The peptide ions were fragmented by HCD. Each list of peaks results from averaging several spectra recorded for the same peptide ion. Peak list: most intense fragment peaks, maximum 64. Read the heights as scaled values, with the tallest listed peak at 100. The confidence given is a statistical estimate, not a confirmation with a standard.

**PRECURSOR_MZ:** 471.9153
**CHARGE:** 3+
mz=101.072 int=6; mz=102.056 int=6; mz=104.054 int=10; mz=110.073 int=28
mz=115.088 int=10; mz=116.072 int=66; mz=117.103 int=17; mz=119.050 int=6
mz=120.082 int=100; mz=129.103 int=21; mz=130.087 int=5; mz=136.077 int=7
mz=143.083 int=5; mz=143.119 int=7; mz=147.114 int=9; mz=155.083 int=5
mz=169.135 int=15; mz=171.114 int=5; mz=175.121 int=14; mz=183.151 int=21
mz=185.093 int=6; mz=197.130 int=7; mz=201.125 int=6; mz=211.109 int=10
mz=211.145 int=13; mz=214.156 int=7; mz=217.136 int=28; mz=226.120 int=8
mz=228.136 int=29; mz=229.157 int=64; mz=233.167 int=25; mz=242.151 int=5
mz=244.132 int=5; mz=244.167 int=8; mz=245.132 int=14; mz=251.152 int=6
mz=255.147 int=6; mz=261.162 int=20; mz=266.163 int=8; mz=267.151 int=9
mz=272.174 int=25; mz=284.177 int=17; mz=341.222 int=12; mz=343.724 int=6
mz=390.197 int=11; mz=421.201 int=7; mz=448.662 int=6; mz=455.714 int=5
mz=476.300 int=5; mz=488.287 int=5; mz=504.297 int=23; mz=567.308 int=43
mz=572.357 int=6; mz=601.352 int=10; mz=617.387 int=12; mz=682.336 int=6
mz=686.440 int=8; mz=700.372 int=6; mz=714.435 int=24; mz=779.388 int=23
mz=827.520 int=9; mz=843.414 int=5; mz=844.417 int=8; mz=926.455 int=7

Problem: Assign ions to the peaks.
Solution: 101.072 (imm. Q), 110.073 (imm. H), 120.082 (imm. F), 129.103 (y1-H2O+), 130.087 (y1-NH3+), 147.114 (y1+), 211.109 (b2-NH3+), 228.136 (b2+), 266.163 (y2-H2O+), 267.151 (y2-NH3+), 284.177 (y2+), 341.222 (b3+), 390.197 (y6++), 421.201 (int. PWH), 488.287 (b4+), 567.308 (y4+), 682.336 (y5+), 779.388 (y6+), 926.455 (y7+)

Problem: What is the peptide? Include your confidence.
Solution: {"VQLFFPDPWHK": 0.99}

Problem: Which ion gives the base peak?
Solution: The ion imm. F gives the peak at m/z 120.082; it corresponds to the immonium ion of phenylalanine.